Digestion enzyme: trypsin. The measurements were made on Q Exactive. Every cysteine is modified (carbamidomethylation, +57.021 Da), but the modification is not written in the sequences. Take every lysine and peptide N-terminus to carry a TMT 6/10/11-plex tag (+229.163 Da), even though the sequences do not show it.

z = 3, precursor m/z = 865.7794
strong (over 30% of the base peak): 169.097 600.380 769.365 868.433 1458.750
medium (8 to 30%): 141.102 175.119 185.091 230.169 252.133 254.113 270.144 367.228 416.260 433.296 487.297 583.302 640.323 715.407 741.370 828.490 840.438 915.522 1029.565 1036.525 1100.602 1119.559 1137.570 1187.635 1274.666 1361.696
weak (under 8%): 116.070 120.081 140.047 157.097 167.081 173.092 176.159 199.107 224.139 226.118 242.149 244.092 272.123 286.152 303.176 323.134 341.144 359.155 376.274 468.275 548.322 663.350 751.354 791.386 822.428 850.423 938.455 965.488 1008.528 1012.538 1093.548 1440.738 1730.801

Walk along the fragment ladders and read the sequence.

Precursor m/z 865.7794 at 3+ works out to 2594.316 Da neutral mass.

y ladder, read from the C-terminal end, beginning with water plus a proton (19.018):
y1 175.119: +156.101 = R
y2 303.176: +128.057 = Q
y3 416.260: +113.084 = L/I
y4 487.297: +71.037 = A
y5 600.380: +113.083 = L/I
y6 715.407: +115.027 = D
y7 828.490: +113.083 = L/I
y8 915.522: +87.032 = S
y9 1029.565: +114.043 = N
y10 1100.602: +71.037 = A
y11 1187.635: +87.033 = S
y12 1274.666: +87.031 = S
y13 1361.696: +87.030 = S
y14 1458.750: +97.054 = P
From the last y ion to the whole peptide (MH+): 1136.57 = a gap that this step does not resolve

b fragments, read from the N-terminus, starting with one proton (1.007):
b1 367.228: +366.221 = H with the terminal +229.16
b2 468.275: +101.047 = T
b3 583.302: +115.027 = D
b4 640.323: +57.021 = G
b5 769.365: +129.042 = E
b6 868.433: +99.068 = V
b7 965.488: +97.055 = P
b8 1036.525: +71.037 = A
b9 1137.570: +101.045 = T

The peptide that matches is HTDGEVPATPSSSANSLDLALQR, with a calculated mass of 2594.314 Da. The masses do not tell L from I, so that choice is not read from the ladders.

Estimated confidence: almost certain
Peak labels: internal PA-CO 141.102 | internal PS-CO 157.097 | internal PS-H2O 167.081 | internal PA 169.097 | internal AT 173.092 | y1+ 175.119 | internal PS 185.091 | internal TP 199.107 | cleaved tag 230.169 | internal LQ 242.149 | internal PAT-H2O 252.133 | internal PSS-H2O 254.113 | internal PAT 270.144 | internal PSS 272.123 | y2-NH3+ 286.152 | y2+ 303.176 | internal PSSS 359.155 | b1+ 367.228 | y3+ 416.260 | b2+ 468.275 | y4+ 487.297 | b3+ 583.302 | y5+ 600.380 | b4+ 640.323 | y6+ 715.407 | a5+ 741.370 | b5-H2O+ 751.354 | b5+ 769.365 | y7+ 828.490 | a6+ 840.438 | b6-H2O+ 850.423 | b6+ 868.433 | y8+ 915.522 | b7+ 965.488 | a8+ 1008.528 | y9-NH3+ 1012.538 | y9+ 1029.565 | b8+ 1036.525 | y10+ 1100.602 | b9-H2O+ 1119.559 | b9+ 1137.570 | y11+ 1187.635 | y12+ 1274.666 | y13+ 1361.696 | y14-H2O+ 1440.738 | y14+ 1458.750